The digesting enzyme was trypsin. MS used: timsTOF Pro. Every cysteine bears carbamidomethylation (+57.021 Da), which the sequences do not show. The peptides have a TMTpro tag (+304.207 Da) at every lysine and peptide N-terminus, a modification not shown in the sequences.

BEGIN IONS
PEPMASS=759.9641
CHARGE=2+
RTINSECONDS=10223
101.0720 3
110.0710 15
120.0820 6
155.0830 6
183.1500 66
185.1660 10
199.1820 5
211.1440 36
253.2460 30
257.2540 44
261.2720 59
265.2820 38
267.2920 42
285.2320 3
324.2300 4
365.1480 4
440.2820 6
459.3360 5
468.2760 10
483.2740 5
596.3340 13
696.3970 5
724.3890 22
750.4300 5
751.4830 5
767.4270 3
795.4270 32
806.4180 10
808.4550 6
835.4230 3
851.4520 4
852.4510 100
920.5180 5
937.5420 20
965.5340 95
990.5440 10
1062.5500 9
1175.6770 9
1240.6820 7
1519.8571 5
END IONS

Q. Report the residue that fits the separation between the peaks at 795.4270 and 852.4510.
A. The gap equals 57.0240 and corresponds to glycine (G), which has a residue mass of 57.0215.

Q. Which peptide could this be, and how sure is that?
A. YQQAGLPLIVL
Confidence in the match: 0.99
Other candidates: none close

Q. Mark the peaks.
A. 852.4510 = b5+ | 965.5340 = b6+ | 795.4270 = b4+ | 724.3890 = b3+ | 937.5420 = a6+ | 596.3340 = b2+ | 468.2760 = b1+ | 1175.6770 = b8+ | 440.2820 = a1+ | 696.3970 = a3+ | 101.0720 = Q immonium | 835.4230 = b5-NH3+

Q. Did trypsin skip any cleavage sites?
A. None were missed.

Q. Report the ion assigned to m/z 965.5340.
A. The signal at m/z 965.5340 is annotated b6+: the first 6 residues (YQQAGL), charge 1+.